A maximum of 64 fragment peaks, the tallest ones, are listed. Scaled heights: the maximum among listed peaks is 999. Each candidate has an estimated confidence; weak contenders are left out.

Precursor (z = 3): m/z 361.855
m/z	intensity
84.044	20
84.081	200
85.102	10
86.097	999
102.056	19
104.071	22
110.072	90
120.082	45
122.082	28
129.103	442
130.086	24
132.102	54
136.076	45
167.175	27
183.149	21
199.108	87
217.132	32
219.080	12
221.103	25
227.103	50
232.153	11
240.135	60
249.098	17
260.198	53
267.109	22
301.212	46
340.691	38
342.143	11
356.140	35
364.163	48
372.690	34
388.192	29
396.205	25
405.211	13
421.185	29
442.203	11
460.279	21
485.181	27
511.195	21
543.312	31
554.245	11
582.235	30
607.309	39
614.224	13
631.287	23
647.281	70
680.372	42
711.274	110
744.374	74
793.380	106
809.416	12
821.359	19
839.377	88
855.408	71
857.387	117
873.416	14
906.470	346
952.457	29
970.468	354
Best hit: LPEHM(ox)AEKL
Match confidence: very strong, 99%
Modified residues: oxidation on M5
Theoretical neutral mass: 1082.5430 Da
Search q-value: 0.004
Species: Homo sapiens
Order not fixed by the main ion series: A6-E7
Assignments:
84.044	20	immonium E-H2O
84.081	200	immonium K-NH3
85.102	10	none
86.097	999	immonium L/I
102.056	19	immonium E
104.071	22	none
110.072	90	immonium H
120.082	45	none
122.082	28	none
129.103	442	none
130.086	24	none
132.102	54	y1
136.076	45	none
167.175	27	none
183.149	21	a2
199.108	87	int PE-CO
217.132	32	none
219.080	12	int M(ox)A
221.103	25	none
227.103	50	int PE
232.153	11	none
240.135	60	none
249.098	17	int EH-H2O
260.198	53	y2
267.109	22	int EH
301.212	46	none
340.691	38	y6-CH4SO^2
342.143	11	none
356.140	35	int HM(ox)A
364.163	48	int PEH
372.690	34	y6^2
388.192	29	none
396.205	25	none
405.211	13	none
421.185	29	none
442.203	11	none
460.279	21	y4
485.181	27	int EHM(ox)A
511.195	21	int PEHM(ox)
543.312	31	y5-CH4SO
554.245	11	none
582.235	30	int PEHM(ox)A
607.309	39	y5
614.224	13	none
631.287	23	none
647.281	70	none
680.372	42	y6-CH4SO
711.274	110	int PEHM(ox)AE
744.374	74	y6
793.380	106	none
809.416	12	y7-CH4SO
821.359	19	none
839.377	88	none
855.408	71	y7-H2O
857.387	117	none
873.416	14	y7
906.470	346	y8-CH4SO
952.457	29	b8
970.468	354	y8

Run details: In terms of species, the sample is from Homo sapiens. Experimental condition: extract: MHC class I immunoprecipitated peptides. Protease digestion: not performed. Instrument for these spectra: orbitrap.